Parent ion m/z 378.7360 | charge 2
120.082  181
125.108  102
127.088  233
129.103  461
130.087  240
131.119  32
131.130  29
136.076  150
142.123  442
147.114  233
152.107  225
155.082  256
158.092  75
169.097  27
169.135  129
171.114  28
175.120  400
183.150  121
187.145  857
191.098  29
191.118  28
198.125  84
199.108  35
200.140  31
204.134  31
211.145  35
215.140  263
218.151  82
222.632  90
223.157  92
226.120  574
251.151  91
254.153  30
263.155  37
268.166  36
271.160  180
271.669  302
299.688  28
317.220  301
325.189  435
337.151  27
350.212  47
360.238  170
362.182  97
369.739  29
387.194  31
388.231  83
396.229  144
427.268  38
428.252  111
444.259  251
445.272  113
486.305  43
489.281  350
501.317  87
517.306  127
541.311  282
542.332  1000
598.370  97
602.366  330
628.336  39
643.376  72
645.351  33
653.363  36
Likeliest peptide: LTPQVAK
Reliability: very high, 99%
Formula: C34H61N9O10; Theoretical neutral mass: 755.4541 Da; Share of listed intensity explained: 43%; Bonds covered: 5 of 6; Precursor neutral mass: 755.457 Da
Marked peaks:
120.082  181 (unknown)
125.108  102 (unknown)
127.088  233 (unknown)
129.103  461 (y1-H2O)
130.087  240 (y1-NH3)
131.119  32 (unknown)
131.130  29 (unknown)
136.076  150 (unknown)
142.123  442 (unknown)
147.114  233 (y1)
152.107  225 (unknown)
155.082  256 (unknown)
158.092  75 (unknown)
169.097  27 (unknown)
169.135  129 (unknown)
171.114  28 (unknown)
175.120  400 (unknown)
183.150  121 (unknown)
187.145  857 (a2)
191.098  29 (unknown)
191.118  28 (unknown)
198.125  84 (unknown)
199.108  35 (unknown)
200.140  31 (y2-H2O)
204.134  31 (unknown)
211.145  35 (unknown)
215.140  263 (b2)
218.151  82 (y2)
222.632  90 (unknown)
223.157  92 (unknown)
226.120  574 (unknown)
251.151  91 (unknown)
254.153  30 (unknown)
263.155  37 (y5-NH3^2)
268.166  36 (unknown)
271.160  180 (unknown)
271.669  302 (y5^2)
299.688  28 (unknown)
317.220  301 (y3)
325.189  435 (internal PQV)
337.151  27 (unknown)
350.212  47 (unknown)
360.238  170 (unknown)
362.182  97 (unknown)
369.739  29 (unknown)
387.194  31 (unknown)
388.231  83 (unknown)
396.229  144 (internal PQVA)
427.268  38 (y4-H2O)
428.252  111 (y4-NH3)
444.259  251 (unknown)
445.272  113 (unknown)
486.305  43 (unknown)
489.281  350 (unknown)
501.317  87 (unknown)
517.306  127 (unknown)
541.311  282 (unknown)
542.332  1000 (y5)
598.370  97 (unknown)
602.366  330 (unknown)
628.336  39 (unknown)
643.376  72 (y6)
645.351  33 (unknown)
653.363  36 (unknown)

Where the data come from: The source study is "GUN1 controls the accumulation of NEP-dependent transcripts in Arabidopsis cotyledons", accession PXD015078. Sample organism: Arabidopsis thaliana. The sample: strain: Col-0; genotype: wild type; material: seedlings (cotyledons); treatment: none (no lincomycin); time: 6 days after sowing; extract: soluble protein fraction. Enzyme: trypsin. Run on Q Exactive.